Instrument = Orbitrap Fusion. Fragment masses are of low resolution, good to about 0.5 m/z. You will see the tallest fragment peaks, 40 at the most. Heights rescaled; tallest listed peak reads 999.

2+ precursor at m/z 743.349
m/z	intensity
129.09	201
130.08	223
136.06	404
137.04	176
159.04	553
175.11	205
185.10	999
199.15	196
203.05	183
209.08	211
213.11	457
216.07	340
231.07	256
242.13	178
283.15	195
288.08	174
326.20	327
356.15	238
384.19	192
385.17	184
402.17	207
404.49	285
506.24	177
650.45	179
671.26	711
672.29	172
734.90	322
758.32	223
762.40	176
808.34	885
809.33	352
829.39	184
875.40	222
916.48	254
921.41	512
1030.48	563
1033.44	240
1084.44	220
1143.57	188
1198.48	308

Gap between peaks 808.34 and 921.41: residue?
The observed gap, 113.07, agrees with the residue mass of leucine or isoleucine (L/I), 113.08.

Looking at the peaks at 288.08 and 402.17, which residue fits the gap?
Observed difference: 114.09. Matching residue: asparagine (N). Residue mass: 114.04.

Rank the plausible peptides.
WTNYIHGWQDR[+10.0083] (99%)

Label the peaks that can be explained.
immonium Y = 136.06, y1 = 185.10, y2-NH3 = 283.15, b2 = 288.08, b3-H2O = 384.19, b3 = 402.17, y10 2+ = 650.45, y5 = 671.26, y5 isotope = 672.29, y6 = 808.34, y6 isotope = 809.33, y7 = 921.41, y8 = 1084.44, y9 = 1198.48

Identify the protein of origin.
Ceramide transfer protein (CERT1, Q9Y5P4), residues 33 to 43.